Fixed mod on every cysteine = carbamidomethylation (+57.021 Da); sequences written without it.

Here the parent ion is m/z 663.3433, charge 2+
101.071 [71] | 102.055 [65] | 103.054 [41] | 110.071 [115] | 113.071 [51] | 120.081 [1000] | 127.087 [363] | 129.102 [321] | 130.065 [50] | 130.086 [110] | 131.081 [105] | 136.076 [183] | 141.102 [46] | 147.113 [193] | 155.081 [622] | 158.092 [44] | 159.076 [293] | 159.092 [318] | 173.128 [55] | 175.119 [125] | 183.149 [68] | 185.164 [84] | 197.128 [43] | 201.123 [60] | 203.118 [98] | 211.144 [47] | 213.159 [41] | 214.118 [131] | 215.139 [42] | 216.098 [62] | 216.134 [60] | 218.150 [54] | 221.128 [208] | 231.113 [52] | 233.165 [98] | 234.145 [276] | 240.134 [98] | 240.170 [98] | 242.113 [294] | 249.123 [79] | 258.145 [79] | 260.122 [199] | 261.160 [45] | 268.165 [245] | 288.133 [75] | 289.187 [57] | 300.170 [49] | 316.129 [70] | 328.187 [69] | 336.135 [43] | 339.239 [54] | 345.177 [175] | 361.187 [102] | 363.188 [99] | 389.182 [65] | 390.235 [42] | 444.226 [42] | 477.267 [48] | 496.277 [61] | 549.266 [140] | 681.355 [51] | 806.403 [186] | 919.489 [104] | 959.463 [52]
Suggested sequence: TGTFLGSLWESK
ID confidence: very strong, 99%
Modifications: none; Elemental formula: C61H92N14O19; Share of listed intensity explained: 60%; Backbone bonds with an ion: 8 of 11; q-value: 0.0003; Measured neutral mass: 1324.672 Da; Residues whose order the peaks leave open: T1-G2, G6-L8
Assigned peaks: 147.113: y1+ | 234.145: y2+ | 363.188: y3+ | 549.266: y4+ | 806.403: y7+ | 919.489: y8+ | 159.076: b2+ | 260.122: b3+ | 129.102: y1-H2O+ | 130.086: y1-NH3+ | 216.134: y2-H2O+ | 345.177: y3-H2O+ | 242.113: b3-H2O+ | 389.182: b4-H2O+ | 131.081: a2+ | 173.128: internal-SL-CO | 201.123: internal-SL | 221.128: internal-TF-CO | 231.113: internal-TF-H2O | 233.165: internal-FL-CO | 240.134: internal-LGS-H2O | 249.123: internal-TF | 258.145: internal-LGS | 261.160: internal-FL | 288.133: internal-WE-CO | 300.170: internal-LW | 316.129: internal-WE | 444.226: internal-GSLW | 102.055: Imm-E | 120.081: Imm-F | 159.092: Imm-W
Probable co-eluting peptide: GPLVFMGFSTAAK [z=2] - 155.081: b2+ | 218.150: y2+ | 268.165: b3+ | 289.187: y3+ | 390.235: y4+ | 477.267: y5+ | 681.355: y7+ | 959.463: y9+

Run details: Digestion protease: trypsin. Fragmentation was carried out by HCD.